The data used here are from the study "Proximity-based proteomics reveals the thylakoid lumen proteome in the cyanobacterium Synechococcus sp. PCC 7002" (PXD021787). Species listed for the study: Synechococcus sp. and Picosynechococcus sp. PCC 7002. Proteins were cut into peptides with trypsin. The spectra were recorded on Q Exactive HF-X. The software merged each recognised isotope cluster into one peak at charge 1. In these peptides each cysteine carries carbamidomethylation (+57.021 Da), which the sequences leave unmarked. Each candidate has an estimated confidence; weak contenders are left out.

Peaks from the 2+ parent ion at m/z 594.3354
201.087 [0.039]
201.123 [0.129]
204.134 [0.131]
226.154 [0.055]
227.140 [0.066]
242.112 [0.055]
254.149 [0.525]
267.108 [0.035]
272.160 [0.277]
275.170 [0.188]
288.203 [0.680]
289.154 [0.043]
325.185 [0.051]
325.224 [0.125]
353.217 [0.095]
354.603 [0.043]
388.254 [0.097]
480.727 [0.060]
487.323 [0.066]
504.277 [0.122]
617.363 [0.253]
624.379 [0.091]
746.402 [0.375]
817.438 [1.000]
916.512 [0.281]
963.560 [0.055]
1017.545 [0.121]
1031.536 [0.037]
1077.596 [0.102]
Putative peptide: GLTVAEITDLR (almost certain)
Calculated mass: 1186.6558 Da | Precursor mass error: +0.4 ppm | Matched intensity: 75% | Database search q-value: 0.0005 | Stretches of unproven order: G1-L2, T8-D9, L10-R11
Labelled peaks: 288.203 y2 | 504.277 y4 | 617.363 y5 | 746.402 y6 | 817.438 y7 | 916.512 y8 | 1017.545 y9 | 272.160 b3 | 254.149 b3-H2O | 353.217 b4-H2O | 201.087 int(AE) | 201.123 int(TV)